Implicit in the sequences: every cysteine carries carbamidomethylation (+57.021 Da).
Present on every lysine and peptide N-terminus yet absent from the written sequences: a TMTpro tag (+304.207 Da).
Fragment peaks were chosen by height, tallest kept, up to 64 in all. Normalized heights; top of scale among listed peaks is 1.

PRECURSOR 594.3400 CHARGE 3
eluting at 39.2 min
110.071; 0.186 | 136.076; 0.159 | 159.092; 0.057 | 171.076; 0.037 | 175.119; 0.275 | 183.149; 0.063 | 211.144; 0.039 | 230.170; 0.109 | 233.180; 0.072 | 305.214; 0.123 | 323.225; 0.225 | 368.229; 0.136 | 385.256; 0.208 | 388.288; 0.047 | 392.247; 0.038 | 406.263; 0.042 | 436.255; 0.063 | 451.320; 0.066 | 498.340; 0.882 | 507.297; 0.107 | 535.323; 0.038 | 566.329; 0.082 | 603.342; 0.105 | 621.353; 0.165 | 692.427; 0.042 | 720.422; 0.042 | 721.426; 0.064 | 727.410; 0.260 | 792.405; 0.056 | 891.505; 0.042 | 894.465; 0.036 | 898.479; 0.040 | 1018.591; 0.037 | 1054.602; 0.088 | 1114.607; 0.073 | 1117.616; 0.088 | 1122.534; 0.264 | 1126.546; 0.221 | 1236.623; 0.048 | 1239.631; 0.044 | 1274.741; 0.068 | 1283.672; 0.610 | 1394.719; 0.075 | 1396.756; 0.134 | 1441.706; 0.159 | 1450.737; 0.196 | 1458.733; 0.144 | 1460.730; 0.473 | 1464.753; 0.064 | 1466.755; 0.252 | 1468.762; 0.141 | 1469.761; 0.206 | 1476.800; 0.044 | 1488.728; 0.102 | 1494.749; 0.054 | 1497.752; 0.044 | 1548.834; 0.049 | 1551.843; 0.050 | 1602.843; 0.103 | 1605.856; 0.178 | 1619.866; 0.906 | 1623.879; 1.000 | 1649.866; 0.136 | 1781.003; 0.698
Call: SDKDNDIPIR
Posterior probability: 0.99
Elemental formula: C64[13C]14H131N17[15N]4O25 | Calculated monoisotopic mass: 1779.9976 Da | Mass error: +0.3 ppm | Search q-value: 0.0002 | Precursor neutral mass: 1779.998 Da | Order taken from the database: K3-D4, N5-D6, P8-I9
Ions assigned:
110.071; 0.186 "?" | 136.076; 0.159 "?" | 159.092; 0.057 "?" | 171.076; 0.037 "?" | 175.119; 0.275 "y1" | 183.149; 0.063 "?" | 211.144; 0.039 "?" | 230.170; 0.109 "?" | 233.180; 0.072 "?" | 305.214; 0.123 "cleaved tag" | 323.225; 0.225 "?" | 368.229; 0.136 "y3-NH3" | 385.256; 0.208 "y3" | 388.288; 0.047 "?" | 392.247; 0.038 "b1" | 406.263; 0.042 "?" | 436.255; 0.063 "?" | 451.320; 0.066 "?" | 498.340; 0.882 "y4" | 507.297; 0.107 "?" | 535.323; 0.038 "?" | 566.329; 0.082 "?" | 603.342; 0.105 "?" | 621.353; 0.165 "?" | 692.427; 0.042 "?" | 720.422; 0.042 "?" | 721.426; 0.064 "?" | 727.410; 0.260 "y6" | 792.405; 0.056 "?" | 891.505; 0.042 "?" | 894.465; 0.036 "?" | 898.479; 0.040 "?" | 1018.591; 0.037 "?" | 1054.602; 0.088 "b4" | 1114.607; 0.073 "?" | 1117.616; 0.088 "?" | 1122.534; 0.264 "?" | 1126.546; 0.221 "?" | 1236.623; 0.048 "?" | 1239.631; 0.044 "?" | 1274.741; 0.068 "y8" | 1283.672; 0.610 "b6" | 1394.719; 0.075 "?" | 1396.756; 0.134 "b7" | 1441.706; 0.159 "?" | 1450.737; 0.196 "?" | 1458.733; 0.144 "?" | 1460.730; 0.473 "?" | 1464.753; 0.064 "?" | 1466.755; 0.252 "?" | 1468.762; 0.141 "?" | 1469.761; 0.206 "?" | 1476.800; 0.044 "?" | 1488.728; 0.102 "?" | 1494.749; 0.054 "?" | 1497.752; 0.044 "?" | 1548.834; 0.049 "?" | 1551.843; 0.050 "?" | 1602.843; 0.103 "?" | 1605.856; 0.178 "?" | 1619.866; 0.906 "?" | 1623.879; 1.000 "?" | 1649.866; 0.136 "?" | 1781.003; 0.698 "parent"

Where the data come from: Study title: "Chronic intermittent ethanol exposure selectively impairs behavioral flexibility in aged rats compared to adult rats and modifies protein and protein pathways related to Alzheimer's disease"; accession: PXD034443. The biological source of the sample is Rattus norvegicus. Sample details: material: hippocampus; time: aged (70 weeks old at start); tmt mix: ethanol gavage and water gavage rats; fraction: 20. The digestion used trypsin. Analysis was carried out on Q Exactive HF.